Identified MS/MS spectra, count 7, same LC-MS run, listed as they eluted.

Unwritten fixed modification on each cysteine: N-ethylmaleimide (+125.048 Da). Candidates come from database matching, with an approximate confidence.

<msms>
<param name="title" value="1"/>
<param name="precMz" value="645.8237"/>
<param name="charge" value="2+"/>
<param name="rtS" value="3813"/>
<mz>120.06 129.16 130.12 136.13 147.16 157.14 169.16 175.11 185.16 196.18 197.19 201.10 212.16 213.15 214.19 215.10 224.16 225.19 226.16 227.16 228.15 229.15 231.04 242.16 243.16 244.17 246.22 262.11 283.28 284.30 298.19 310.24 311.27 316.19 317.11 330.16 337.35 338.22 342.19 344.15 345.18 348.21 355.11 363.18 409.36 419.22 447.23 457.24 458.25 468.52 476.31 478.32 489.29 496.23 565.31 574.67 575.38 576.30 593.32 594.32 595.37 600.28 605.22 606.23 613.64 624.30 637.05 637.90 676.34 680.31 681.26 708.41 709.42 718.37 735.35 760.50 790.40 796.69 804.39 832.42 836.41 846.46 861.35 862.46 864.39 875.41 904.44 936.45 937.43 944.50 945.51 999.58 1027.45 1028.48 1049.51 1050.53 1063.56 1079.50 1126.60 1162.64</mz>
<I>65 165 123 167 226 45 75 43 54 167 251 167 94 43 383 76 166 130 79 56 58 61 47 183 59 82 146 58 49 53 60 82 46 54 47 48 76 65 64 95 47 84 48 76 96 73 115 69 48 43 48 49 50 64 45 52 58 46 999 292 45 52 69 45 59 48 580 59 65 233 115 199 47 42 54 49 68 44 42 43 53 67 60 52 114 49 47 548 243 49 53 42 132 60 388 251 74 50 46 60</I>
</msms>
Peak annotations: 593.32 y5, 637.05 precursor-H2O(2+), 936.45 y7, 1049.51 y8, 214.19 a2, 594.32 y5 13C, 1050.53 y8 13C, 937.43 y7 13C, 680.31 b5-H2O, 147.16 y1, 708.41 y6, 242.16 b2, 136.13 immonium Y, 224.16 b2-H2O, 129.16 y1-H2O, 246.22 y2, 1027.45 b8-H2O, 681.26 b5-H2O 13C, 864.39 b7-H2O, 409.36 y3, 337.35 b3-H2O, 496.23 y4, 229.15 y2-NH3, 1162.64 y9, 575.38 y5-H2O, 478.32 y4-H2O, 709.42 y6 13C, 1126.60 b9-H2O, 565.31 b4-H2O
Sequences that fit: {"QLICDPSYVK": "firm"}
Precursor neutral mass: 1289.633 Da | Order taken from the database: none

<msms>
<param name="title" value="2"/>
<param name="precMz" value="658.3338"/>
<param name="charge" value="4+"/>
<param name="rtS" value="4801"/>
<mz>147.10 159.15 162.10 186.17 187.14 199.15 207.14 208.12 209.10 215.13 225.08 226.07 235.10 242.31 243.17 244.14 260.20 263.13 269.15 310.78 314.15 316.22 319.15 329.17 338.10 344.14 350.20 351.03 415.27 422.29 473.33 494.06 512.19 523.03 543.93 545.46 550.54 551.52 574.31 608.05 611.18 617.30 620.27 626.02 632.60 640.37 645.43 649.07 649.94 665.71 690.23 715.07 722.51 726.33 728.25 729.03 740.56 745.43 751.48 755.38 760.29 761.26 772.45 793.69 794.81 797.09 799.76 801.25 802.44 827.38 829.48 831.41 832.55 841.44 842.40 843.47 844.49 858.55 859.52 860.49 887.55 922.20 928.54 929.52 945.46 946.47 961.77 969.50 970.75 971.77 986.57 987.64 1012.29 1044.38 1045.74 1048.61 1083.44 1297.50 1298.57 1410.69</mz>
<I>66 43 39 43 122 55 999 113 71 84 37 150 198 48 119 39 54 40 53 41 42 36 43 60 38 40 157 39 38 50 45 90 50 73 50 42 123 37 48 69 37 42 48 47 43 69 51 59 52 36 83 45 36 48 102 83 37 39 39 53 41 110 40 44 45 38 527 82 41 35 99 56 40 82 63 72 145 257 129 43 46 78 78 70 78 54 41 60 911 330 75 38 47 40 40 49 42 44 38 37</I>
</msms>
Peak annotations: 207.14 a2, 970.75 y19(2+), 799.76 y23(3+), 858.55 y10, 235.10 b2, 350.20 b3, 859.52 y10 13C, 550.54 y12(2+), 187.14 y3(2+), 243.17 y2-NH3, 761.26 y22(3+), 728.25 y21(3+), 494.06 y11(2+), 690.23 y20(3+), 801.25 y9, 841.44 y10-NH3, 922.20 y18(2+), 986.57 y11, 608.05 y13(2+), 147.10 y1, 260.20 y2, 645.43 y7, 574.31 y6, 715.07 y15(2+), 802.44 y9 13C, 351.03 b3 13C, 987.64 y11 13C, 827.38 b8-H2O
Sequences that fit: {"SFDVNKPGCEVDDLKGGVAGGSILK": "firm"}
Precursor neutral mass: 2629.306 Da | Order taken from the database: S1-F2, G8-E10, V11-D12, G17-V18, G20-S22

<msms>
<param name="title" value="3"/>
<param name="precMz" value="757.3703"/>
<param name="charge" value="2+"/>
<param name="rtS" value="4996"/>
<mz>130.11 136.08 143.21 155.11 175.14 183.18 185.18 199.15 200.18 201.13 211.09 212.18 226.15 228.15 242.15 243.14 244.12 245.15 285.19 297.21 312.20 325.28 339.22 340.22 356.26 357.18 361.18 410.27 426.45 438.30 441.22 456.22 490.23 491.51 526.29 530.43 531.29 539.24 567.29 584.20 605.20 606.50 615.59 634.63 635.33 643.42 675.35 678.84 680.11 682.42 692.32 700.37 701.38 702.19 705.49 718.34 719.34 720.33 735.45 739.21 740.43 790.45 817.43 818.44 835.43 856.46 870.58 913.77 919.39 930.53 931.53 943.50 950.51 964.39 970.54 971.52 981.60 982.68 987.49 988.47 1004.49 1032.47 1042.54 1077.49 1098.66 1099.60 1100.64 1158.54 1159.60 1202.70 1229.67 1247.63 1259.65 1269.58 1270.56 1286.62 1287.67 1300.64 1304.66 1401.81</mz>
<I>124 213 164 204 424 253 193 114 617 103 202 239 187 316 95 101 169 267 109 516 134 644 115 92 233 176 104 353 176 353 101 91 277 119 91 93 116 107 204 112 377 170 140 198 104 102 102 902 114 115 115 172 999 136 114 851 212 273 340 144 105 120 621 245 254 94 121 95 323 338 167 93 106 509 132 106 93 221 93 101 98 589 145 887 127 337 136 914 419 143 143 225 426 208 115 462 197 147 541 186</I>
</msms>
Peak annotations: 1158.54 y9, 718.34 y6, 817.43 y7, 200.18 a2, 1286.62 y10, 175.14 y1, 1159.60 y9 13C, 605.20 y5, 930.53 y8, 228.15 b2, 490.23 y4, 818.44 y7 13C, 356.26 b3, 719.34 y6 13C, 1269.58 y10-NH3, 567.29 b4-NH3, 211.09 b2-NH3, 1287.67 y10 13C, 700.37 y6-H2O or y11(2+), 931.53 y8 13C, 1270.56 y10-NH3 13C, 339.22 b3-NH3, 584.20 b4, 361.18 y3
Sequences that fit: {"NLQCLVIDEADR": "firm"}
Precursor neutral mass: 1512.726 Da | Order taken from the database: N1-L2, A10-D11

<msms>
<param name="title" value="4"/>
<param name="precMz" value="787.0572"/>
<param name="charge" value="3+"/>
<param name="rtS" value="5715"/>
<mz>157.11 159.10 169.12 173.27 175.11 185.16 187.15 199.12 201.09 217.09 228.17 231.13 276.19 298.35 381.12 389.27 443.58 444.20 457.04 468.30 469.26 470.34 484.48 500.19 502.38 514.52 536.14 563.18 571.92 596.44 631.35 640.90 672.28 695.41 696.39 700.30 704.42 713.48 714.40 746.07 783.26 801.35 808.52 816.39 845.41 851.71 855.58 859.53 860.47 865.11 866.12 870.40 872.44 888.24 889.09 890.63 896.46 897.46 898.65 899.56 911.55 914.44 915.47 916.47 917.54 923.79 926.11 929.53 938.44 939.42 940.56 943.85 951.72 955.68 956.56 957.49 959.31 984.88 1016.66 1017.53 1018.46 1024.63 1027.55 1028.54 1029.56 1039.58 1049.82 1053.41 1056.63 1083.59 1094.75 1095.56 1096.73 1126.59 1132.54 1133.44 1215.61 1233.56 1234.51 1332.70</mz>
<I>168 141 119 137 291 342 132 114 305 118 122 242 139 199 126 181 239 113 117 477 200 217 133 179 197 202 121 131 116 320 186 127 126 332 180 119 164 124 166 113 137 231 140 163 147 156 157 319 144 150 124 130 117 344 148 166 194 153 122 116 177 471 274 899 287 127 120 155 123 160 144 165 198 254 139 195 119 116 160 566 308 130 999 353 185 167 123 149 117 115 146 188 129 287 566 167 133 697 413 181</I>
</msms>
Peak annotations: 1027.55 b9, 916.47 y7, 1233.56 y10, 1017.53 y8, 1132.54 y9, 914.44 b8, 1234.51 y10 13C, 1028.54 b9 13C, 859.53 y6, 1018.46 y8 13C, 175.11 y1, 917.54 y7 13C, 1126.59 b10, 915.47 b8 13C, 801.35 b7, 514.52 b9(2+), 502.38 y4, 896.46 b8-H2O, 631.35 y5, 1332.70 y11, 389.27 y3, 157.11 y1-H2O, 1133.44 y9 13C, 929.53 b16(2+), 865.11 b15(2+), 860.47 y6 13C, 159.10 b2, 276.19 y2, 563.18 b5, 672.28 a6 or b12(2+), 713.48 b13-H2O(2+), 700.30 b6
Sequences that fit: {"SAQFEHTLLVTDTGCEILTR": "firm"}
Precursor neutral mass: 2358.150 Da | Order taken from the database: S1-A2, Q3-E5

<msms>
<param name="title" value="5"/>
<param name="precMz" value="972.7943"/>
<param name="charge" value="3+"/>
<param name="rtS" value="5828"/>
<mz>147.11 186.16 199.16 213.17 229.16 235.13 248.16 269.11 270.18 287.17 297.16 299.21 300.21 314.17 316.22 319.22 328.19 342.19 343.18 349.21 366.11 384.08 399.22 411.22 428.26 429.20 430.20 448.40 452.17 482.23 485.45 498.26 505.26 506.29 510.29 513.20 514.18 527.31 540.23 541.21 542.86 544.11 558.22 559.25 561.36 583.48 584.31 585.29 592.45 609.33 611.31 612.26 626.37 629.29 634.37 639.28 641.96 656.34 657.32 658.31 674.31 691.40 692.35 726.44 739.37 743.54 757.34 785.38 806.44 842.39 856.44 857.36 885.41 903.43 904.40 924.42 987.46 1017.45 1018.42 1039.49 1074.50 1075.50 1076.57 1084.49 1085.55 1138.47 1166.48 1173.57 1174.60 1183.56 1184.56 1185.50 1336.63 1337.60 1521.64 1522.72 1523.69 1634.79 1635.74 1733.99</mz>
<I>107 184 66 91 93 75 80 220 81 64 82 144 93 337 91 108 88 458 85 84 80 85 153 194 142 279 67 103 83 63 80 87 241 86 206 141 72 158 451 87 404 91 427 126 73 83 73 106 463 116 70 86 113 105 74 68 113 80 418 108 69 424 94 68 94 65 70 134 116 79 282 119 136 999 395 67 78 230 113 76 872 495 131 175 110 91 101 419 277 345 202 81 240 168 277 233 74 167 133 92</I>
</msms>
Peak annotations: 903.43 y9, 1074.50 y11, 1075.50 y11 13C, 592.45 b10(2+), 342.19 b2, 540.23 b4-H2O, 558.22 b4, 691.40 y7, 1173.57 y12, 657.32 b5, 542.86 b9(2+), 904.40 y9 13C, 1183.56 b10, 314.17 a2, 856.44 b7, 429.20 b3, 1174.60 y12 13C, 1521.64 y15, 505.26 y5, 1336.63 y13, 1522.72 y15 13C, 1017.45 y10, 1184.56 b10 13C, 411.22 b3-H2O, 1084.49 b9, 1337.60 y13 13C, 1634.79 y16, 885.41 y9-H2O, 785.38 b6, 1635.74 y16 13C, 559.25 b4 13C, 857.36 b7 13C, 806.44 y8, 1018.42 y10 13C, 641.96 b11(2+), 1085.55 b9 13C, 319.22 y3, 658.31 b5 13C, 147.11 y1, 629.29 a5, 448.40 y4, 1166.48 b10-NH3, 692.35 y7 13C, 1733.99 y17, 541.21 b4-H2O 13C, 506.29 y5 13C, 248.16 y2, 634.37 y6, 757.34 a6, 674.31 y7-NH3, 639.28 b5-H2O
Sequences that fit: {"CISEVQANNVVLGQYVGNPDGEGEATK": "firm"}
Precursor neutral mass: 2915.361 Da | Order taken from the database: C1-I2, G13-Q14

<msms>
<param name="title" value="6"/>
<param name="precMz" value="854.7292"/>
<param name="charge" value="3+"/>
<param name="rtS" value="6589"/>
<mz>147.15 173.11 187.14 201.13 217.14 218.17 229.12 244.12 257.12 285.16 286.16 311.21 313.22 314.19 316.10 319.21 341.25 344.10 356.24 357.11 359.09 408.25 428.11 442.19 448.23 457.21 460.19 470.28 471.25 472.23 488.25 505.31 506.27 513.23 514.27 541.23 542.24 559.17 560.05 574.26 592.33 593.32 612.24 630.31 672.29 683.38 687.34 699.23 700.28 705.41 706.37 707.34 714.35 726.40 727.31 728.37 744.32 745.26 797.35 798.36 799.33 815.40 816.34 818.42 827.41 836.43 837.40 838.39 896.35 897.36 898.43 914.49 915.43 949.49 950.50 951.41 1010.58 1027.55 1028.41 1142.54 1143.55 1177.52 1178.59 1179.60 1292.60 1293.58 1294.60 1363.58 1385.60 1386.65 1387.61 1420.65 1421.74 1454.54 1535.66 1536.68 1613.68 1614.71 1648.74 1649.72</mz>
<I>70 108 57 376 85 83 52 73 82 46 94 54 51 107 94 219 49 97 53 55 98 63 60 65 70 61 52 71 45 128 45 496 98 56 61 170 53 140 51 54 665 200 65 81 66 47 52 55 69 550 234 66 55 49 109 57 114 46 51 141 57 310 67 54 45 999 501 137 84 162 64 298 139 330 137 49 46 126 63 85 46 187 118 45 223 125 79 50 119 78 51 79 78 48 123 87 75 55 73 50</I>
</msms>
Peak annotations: 836.43 y8, 592.33 y6, 705.41 y7, 837.40 y8 13C, 505.31 y5, 201.13 b2, 949.49 y9, 815.40 b9, 914.49 b10, 706.37 y7 13C, 1292.60 y11, 319.21 y3, 593.32 y6 13C, 1177.52 y10, 541.23 b6-H2O, 897.36 b10-NH3, 798.36 b9-NH3 or b16-H2O(2+), 559.17 b6, 915.43 b10 13C, 950.50 y9 13C, 1027.55 b11, 1293.58 y11 13C, 1535.66 y14, 1385.60 b15, 1178.59 y10 13C, 744.32 b8, 727.31 b8-NH3, 173.11 a2, 506.27 y5 13C, 1536.68 y14 13C, 1142.54 b12, 896.35 b10-H2O, 218.17 y2, 630.31 b7, 1420.65 y13, 1386.65 b15 13C, 1421.74 y13 13C, 1613.68 b16, 1648.74 y15, 147.15 y1, 448.23 y4, 816.34 b9 13C, 612.24 b7-H2O, 442.19 b5-H2O, 898.43 b10-NH3 13C, 1028.41 b11 13C, 728.37 b8-NH3 13C, 1614.71 b16 13C, 574.26 y6-H2O, 818.42 y8-H2O, 542.24 b6-H2O 13C, 460.19 b5, 687.34 y7-H2O, 560.05 b6 13C, 797.35 b9-H2O, 1363.58 y12, 1649.72 y15 13C, 726.40 b8-H2O, 745.26 b8 13C, 1010.58 b11-NH3, 1143.55 b12 13C, 488.25 y5-NH3
Sequences that fit: {"AEGSDVANAVLDGADCIMLSGETAK": "firm"}
Precursor neutral mass: 2561.166 Da | Order taken from the database: A1-E2, G3-D5

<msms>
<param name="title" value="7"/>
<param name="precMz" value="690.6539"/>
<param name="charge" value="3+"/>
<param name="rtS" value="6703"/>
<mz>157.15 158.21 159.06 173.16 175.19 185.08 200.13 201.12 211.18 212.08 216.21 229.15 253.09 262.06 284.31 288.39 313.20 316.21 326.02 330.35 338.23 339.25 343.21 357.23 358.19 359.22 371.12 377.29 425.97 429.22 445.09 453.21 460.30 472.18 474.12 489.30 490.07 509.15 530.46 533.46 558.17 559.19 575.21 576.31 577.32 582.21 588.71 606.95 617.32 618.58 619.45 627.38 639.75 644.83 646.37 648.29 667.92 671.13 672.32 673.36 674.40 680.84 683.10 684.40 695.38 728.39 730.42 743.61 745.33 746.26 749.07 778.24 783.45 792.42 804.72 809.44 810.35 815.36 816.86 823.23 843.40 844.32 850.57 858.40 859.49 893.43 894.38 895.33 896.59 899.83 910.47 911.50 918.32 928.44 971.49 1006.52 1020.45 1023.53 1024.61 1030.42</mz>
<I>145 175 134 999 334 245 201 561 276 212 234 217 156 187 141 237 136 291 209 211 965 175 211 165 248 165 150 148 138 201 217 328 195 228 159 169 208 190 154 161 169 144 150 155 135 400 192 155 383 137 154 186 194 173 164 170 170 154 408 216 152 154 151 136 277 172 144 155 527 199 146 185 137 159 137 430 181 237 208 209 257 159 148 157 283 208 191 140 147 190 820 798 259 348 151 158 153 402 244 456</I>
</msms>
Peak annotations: 173.16 a2, 338.23 y2, 910.47 y7, 201.12 b2, 745.33 b12(2+), 809.44 y6, 1023.53 y8, 582.21 y4, 175.19 y1, 453.21 y3, 316.21 b3, 695.38 y5, 1024.61 y8 13C, 893.43 y7-NH3, 429.22 b4, 810.35 y6 13C, 792.42 y6-NH3, 576.31 b5, 157.15 y1-H2O
Sequences that fit: {"SLDLFNCEITNLEDYR": "firm"}
Precursor neutral mass: 2068.940 Da | Order taken from the database: S1-L2, N6-E8

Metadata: Species in the dataset: Homo sapiens and Mus musculus. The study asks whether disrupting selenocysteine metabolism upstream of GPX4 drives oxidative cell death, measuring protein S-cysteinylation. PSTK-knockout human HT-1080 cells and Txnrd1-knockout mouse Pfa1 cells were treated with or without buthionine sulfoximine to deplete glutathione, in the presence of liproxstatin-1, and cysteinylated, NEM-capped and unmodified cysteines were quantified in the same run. The sample: extract: in-gel tryptic digest. Cleavage enzyme: trypsin. Run on Orbitrap Fusion Lumos, fragmented with HCD. Fragment masses are of low resolution, good to about 0.5 m/z.